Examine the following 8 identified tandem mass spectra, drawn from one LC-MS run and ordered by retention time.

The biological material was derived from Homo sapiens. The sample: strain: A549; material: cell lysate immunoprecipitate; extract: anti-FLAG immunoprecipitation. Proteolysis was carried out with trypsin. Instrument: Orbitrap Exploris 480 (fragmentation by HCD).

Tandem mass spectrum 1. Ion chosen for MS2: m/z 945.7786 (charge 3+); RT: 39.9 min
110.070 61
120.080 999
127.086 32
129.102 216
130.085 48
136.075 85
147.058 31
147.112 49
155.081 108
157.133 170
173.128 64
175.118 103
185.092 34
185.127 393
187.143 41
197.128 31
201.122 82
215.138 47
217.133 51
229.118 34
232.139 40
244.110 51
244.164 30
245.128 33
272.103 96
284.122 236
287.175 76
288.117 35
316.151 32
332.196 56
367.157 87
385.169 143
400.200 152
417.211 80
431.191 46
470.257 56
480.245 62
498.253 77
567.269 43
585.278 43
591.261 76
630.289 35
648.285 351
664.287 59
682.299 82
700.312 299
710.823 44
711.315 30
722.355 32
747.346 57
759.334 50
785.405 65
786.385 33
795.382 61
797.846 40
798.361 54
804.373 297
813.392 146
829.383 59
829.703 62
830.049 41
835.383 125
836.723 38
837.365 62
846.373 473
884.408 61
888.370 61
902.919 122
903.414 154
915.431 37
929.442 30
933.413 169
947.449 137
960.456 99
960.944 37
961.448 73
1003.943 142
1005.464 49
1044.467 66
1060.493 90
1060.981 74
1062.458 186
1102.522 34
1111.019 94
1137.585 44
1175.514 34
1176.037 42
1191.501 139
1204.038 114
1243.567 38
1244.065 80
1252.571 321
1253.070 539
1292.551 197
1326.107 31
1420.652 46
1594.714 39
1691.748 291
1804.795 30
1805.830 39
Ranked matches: {"LAFPGETLSDIPC[+71.0371]KTEEEGVGC[+71.0371]GGAGR": "90%"}
Source protein: Chromatin assembly factor 1 subunit A (CHAF1A, Q13111) | Position in protein: 169-195 | Organism: Homo sapiens
Labelled peaks:
mz,ion
120.080,immonium F
127.086,int PG-CO
155.081,int PG
157.133,a2
173.128,int LS-CO
175.118,y1
185.127,b2
187.143,int TL-CO
197.128,int TL-H2O
201.122,int LS
215.138,int TL
217.133,int FP-CO
229.118,int DI
232.139,y2
244.110,int PC[+71.0371]-CO
245.128,int FP
272.103,int PC[+71.0371]
284.122,int PGE
288.117,int GET
316.151,int LSD
332.196,b3
385.169,int PGET
400.200,y5-NH3
417.211,y5
431.191,int FPGE
498.253,int PGETL
591.261,y6
630.289,int PC[+71.0371]KTE
648.285,y7
710.823,y14 2+
747.346,y8
759.334,int PC[+71.0371]KTEE
797.846,y15 2+
804.373,y9
835.383,y24 3+
837.365,y16-H2O 2+
846.373,y16 2+
884.408,y25 3+
902.919,y17 2+
903.414,y17 2+ isotope
933.413,y10
1003.943,y19 2+
1060.493,y20 2+
1062.458,y11
1111.019,y21 2+
1175.514,y22 2+
1191.501,y12
1204.038,y23 2+
1243.567,y24-H2O 2+
1244.065,y24-NH3 2+
1252.571,y24 2+
1253.070,y24 2+ isotope
1292.551,y13
1326.107,y25 2+
1420.652,y14
1594.714,y15
1691.748,y16
1804.795,y17

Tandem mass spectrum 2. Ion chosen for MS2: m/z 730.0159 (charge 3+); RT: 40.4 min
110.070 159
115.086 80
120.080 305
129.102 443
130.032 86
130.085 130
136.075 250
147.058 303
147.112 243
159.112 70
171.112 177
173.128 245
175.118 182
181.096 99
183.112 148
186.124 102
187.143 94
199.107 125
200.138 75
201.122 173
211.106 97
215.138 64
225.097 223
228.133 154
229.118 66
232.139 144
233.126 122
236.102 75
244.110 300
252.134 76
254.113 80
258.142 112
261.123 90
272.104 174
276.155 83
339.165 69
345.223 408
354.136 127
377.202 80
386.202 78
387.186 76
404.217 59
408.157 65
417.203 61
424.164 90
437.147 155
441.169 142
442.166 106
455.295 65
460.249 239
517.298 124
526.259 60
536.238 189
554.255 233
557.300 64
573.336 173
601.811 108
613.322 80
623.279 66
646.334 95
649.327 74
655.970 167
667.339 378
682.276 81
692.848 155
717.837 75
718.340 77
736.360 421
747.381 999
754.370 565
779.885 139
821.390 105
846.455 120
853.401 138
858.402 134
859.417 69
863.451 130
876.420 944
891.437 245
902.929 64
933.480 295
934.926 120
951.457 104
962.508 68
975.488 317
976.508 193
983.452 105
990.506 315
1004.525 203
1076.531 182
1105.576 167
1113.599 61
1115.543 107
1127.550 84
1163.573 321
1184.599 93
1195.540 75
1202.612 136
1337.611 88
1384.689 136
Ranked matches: {"SHESLLSPC[+71.0371]STVEC[+71.0371]LDLGR": "90%"}
Source protein: Ras GTPase-activating protein nGAP (RASAL2, Q9UJF2) | Position in protein: 89-107 | Organism: Homo sapiens
Labelled peaks:
mz,ion
110.070,immonium H
171.112,int LG
173.128,int SL-CO
175.118,y1
183.112,int SL-H2O
201.122,int SL
211.106,int VE-H2O
225.097,b2
229.118,int VE
232.139,y2
244.110,int PC[+71.0371]-CO
272.104,int PC[+71.0371]
345.223,y3
354.136,b3
441.169,b4
460.249,y4
526.259,a5
536.238,b5-H2O
554.255,b5
573.336,y5
649.327,b6-H2O
667.339,b6
717.837,y12 2+
718.340,y12 2+ isotope
736.360,b7-H2O
747.381,y6
754.370,b7
858.402,y7-H2O
876.420,y7
975.488,y8
1076.531,y9
1163.573,y10
1195.540,b11-H2O
1337.611,y11

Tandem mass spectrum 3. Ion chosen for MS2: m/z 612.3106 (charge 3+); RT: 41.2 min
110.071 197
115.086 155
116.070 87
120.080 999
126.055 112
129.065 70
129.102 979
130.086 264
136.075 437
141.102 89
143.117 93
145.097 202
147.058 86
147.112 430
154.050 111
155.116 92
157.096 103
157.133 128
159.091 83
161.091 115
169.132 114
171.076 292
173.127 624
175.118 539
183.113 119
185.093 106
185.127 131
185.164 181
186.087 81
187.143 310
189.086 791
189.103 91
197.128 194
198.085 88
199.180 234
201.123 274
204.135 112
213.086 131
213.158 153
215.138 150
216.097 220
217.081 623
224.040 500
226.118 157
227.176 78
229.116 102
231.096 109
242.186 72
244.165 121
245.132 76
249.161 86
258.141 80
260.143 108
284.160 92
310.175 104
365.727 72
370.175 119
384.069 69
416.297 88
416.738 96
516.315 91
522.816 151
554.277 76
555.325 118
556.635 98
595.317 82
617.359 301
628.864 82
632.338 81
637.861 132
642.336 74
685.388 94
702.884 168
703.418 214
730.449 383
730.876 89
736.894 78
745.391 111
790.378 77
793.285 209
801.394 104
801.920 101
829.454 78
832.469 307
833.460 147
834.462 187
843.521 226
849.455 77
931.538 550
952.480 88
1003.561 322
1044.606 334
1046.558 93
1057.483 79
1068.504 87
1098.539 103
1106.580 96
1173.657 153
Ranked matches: {"SEETNTEIVEC[+71.0371]ILKR": "90%"}
Source protein: Proliferation marker protein Ki-67 (MKI67, P46013) | Position in protein: 893-907 | Organism: Homo sapiens
Labelled peaks:
mz,ion
175.118,y1
189.086,a2
217.081,b2
416.297,y3
416.738,y6 2+
522.816,y8 2+
628.864,y10-H2O 2+
637.861,y10 2+
703.418,y5
736.894,y12-NH3 2+
832.469,y6
931.538,y7
1044.606,y8
1173.657,y9

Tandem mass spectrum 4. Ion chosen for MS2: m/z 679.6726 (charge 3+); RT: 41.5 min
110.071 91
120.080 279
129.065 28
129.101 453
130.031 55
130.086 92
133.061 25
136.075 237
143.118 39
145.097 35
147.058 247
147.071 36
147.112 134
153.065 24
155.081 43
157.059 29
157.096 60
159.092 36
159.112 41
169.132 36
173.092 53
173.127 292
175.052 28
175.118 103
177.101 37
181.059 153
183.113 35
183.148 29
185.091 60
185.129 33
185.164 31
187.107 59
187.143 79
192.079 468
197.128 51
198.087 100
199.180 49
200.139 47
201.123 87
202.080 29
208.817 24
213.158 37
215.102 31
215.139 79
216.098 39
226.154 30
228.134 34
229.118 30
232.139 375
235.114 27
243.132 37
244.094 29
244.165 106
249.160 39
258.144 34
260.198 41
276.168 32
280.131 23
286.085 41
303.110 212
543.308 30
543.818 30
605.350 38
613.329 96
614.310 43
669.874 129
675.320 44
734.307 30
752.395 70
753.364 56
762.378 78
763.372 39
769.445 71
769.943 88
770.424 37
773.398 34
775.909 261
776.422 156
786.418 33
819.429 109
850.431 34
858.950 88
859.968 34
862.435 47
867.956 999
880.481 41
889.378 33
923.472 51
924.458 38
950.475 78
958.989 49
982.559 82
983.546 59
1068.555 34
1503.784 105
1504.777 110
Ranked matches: {"C[+71.0371]QPSPDEARPLQALLDGR": "90%"}
Source protein: Insulin-like growth factor-binding protein 3 (IGFBP3, P17936) | Position in protein: 94-111 | Organism: Homo sapiens
Labelled peaks:
mz,ion
147.058,a1
175.118,y1
232.139,y2
286.085,b2-NH3
303.110,b2
605.350,y11 2+
669.874,y12 2+
775.909,y14 2+
819.429,y15 2+
858.950,y16-H2O 2+
867.956,y16 2+
923.472,y17-NH3 2+
982.559,y9

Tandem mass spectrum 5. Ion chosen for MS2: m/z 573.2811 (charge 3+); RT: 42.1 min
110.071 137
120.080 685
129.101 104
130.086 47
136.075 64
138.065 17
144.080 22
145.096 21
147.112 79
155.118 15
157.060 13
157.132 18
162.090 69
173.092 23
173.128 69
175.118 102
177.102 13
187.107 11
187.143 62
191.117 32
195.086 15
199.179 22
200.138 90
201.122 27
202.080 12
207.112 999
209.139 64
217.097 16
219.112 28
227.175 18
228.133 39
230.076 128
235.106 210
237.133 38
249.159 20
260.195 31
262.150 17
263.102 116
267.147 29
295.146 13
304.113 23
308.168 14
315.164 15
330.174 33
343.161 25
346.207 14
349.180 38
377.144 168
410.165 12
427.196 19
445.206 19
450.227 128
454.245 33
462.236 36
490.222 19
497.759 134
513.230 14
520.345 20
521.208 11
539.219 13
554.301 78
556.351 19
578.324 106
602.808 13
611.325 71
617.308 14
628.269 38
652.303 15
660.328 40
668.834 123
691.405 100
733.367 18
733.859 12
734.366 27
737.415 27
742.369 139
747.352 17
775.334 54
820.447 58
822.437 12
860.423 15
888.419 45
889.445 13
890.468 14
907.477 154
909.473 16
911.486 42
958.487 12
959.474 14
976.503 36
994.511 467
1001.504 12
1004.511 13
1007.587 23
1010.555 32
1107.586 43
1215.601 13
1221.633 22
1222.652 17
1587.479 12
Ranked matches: {"SFFDNISSELKTSSR": "99%"}
Modifications: none | Monoisotopic mass: 1716.8319 Da | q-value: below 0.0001 | Source protein: Protein LSM14 homolog B (LSM14B, Q9BX40) | Position in protein: 317-331 | Organism: Homo sapiens
Labelled peaks:
mz,ion
120.080,immonium F
173.128,int IS-CO
175.118,y1
200.138,int NI-CO
201.122,int IS
202.080,int DN-CO
207.112,a2
217.097,b2-H2O
228.133,int NI
230.076,int DN
235.106,b2
262.150,y2
263.102,int FD
304.113,int SSE
315.164,int NIS
343.161,int DNI
346.207,y6 2+
349.180,y3
377.144,int FDN
410.165,int FFD
450.227,y4
454.245,y8 2+
497.759,y9 2+
554.301,y10 2+
578.324,y5
602.808,y11-NH3 2+
611.325,y11 2+
660.328,y12-NH3 2+
668.834,y12 2+
691.405,y6
733.367,y13-H2O 2+
733.859,y13-NH3 2+
742.369,y13 2+
820.447,y7
907.477,y8
976.503,y9-H2O
994.511,y9
1107.586,y10
1221.633,y11

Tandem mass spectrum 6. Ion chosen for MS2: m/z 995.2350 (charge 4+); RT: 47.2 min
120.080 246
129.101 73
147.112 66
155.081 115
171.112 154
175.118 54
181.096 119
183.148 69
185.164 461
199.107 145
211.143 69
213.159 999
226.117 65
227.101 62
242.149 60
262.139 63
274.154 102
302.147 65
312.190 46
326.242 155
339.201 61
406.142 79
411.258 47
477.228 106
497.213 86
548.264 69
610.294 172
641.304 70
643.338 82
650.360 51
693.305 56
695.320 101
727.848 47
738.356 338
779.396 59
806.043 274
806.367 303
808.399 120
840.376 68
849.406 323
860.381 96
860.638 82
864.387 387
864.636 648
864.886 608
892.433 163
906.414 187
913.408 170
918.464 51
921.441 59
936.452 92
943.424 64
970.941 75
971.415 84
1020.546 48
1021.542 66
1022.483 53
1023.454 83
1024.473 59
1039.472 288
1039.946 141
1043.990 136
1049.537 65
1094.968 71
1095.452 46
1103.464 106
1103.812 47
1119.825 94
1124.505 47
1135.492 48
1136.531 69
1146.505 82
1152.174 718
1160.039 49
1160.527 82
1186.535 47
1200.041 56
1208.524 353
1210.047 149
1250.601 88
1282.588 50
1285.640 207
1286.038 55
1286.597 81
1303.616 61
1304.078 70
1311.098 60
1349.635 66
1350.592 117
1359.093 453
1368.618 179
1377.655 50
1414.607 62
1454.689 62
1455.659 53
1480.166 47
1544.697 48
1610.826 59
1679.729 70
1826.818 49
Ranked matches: {"VLLPTPPC[+71.0371]GALQPGFPLQHDGERDPFTC[+71.0371]PGFASQDK": "90%"}
Source protein: Death-inducer obliterator 1 (DIDO1, Q9BTC0) | Position in protein: 1658-1693 | Organism: Homo sapiens
Labelled peaks:
mz,ion
120.080,immonium F
129.101,y1-H2O
147.112,y1
185.164,a2
213.159,b2
242.149,int GAL
262.139,y2
302.147,int PGF
312.190,int LPT
326.242,b3
339.201,int LQP
477.228,y4
497.213,int PPC[+71.0371]GA
548.264,y5
610.294,int PPC[+71.0371]GAL
641.304,int PC[+71.0371]GALQ
693.305,y18 3+
695.320,y6
806.043,y21 3+
849.406,y8
906.414,y24 3+
913.408,y16 2+
1020.546,b10
1023.454,y9
1094.968,y19-NH3 2+
1103.464,y19 2+
1119.825,y30 3+
1124.505,y10
1160.039,y20 2+
1200.041,y21-NH3 2+
1208.524,y21 2+
1350.592,y12-H2O
1359.093,y24 2+
1368.618,y12
1414.607,y25-NH3 2+
1826.818,y33 2+

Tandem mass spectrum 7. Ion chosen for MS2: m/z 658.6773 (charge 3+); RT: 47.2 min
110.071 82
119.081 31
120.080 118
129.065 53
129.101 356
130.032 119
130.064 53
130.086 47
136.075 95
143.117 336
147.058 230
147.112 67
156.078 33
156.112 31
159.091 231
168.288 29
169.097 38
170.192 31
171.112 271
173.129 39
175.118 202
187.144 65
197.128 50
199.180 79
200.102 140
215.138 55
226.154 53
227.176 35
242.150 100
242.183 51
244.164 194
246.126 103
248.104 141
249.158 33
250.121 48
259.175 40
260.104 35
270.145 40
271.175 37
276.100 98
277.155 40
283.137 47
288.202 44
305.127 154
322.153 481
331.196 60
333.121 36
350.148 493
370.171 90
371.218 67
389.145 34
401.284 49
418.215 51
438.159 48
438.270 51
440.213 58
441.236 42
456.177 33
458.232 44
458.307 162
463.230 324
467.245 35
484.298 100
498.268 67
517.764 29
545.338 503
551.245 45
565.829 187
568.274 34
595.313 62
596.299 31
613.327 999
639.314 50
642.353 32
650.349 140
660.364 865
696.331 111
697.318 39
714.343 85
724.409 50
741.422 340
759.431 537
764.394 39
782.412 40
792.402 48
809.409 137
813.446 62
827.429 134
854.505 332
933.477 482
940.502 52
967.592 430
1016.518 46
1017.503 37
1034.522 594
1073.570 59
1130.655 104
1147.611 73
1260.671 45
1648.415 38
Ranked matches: {"GLAQADGTLITC[+71.0371]VDSGILR": "90%"}
Source protein: WD repeat-containing protein 74 (WDR74, Q6RFH5) | Position in protein: 92-110 | Organism: Homo sapiens
Labelled peaks:
mz,ion
143.117,a2
171.112,b2
175.118,y1
187.144,int TL-CO
197.128,int TL-H2O
199.180,int LI-CO
200.102,int AQ
215.138,int TL
227.176,int LI
242.150,b3
248.104,int TC[+71.0371]-CO
271.175,y2-NH3
276.100,int TC[+71.0371]
288.202,y2
371.218,y7-H2O 2+
389.145,int C[+71.0371]VD
401.284,y3
458.232,y8-H2O 2+
458.307,y4
467.245,y8 2+
517.764,y9 2+
545.338,y5
642.353,y6-H2O
660.364,y6
696.331,b8-H2O
697.318,b8-NH3
714.343,b8
741.422,y7-H2O
759.431,y7
809.409,b9-H2O
827.429,b9
933.477,y8
940.502,b10
1016.518,y9-H2O
1017.503,y9-NH3
1034.522,y9
1147.611,y10

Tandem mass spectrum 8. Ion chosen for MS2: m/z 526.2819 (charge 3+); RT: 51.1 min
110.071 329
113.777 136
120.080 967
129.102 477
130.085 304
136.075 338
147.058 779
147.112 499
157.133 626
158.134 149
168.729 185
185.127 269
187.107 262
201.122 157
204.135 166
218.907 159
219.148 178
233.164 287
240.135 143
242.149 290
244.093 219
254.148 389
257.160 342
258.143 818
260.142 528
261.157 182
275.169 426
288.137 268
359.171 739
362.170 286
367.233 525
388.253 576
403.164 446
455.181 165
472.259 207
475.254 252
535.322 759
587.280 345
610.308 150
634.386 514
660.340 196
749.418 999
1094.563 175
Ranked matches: {"ALC[+71.0371]IDQLDVFLQK": "90%"}
Source protein: RNA-binding protein 26 (RBM26, Q5T8P6) | Position in protein: 51-63 | Organism: Homo sapiens
Labelled peaks:
mz,ion
120.080,immonium F
129.102,y1-H2O
130.085,y1-NH3
147.112,y1
157.133,a2
185.127,b2
233.164,int FL-CO
242.149,int QL
244.093,int DQ
257.160,y2-H2O
258.143,y2-NH3
260.142,int LC[+71.0371]-CO
261.157,int FL
275.169,y2
288.137,int LC[+71.0371]
359.171,b3
362.170,int DVF
388.253,y3
403.164,int C[+71.0371]ID
472.259,b4
475.254,int LDVF
535.322,y4
587.280,b5
634.386,y5
749.418,y6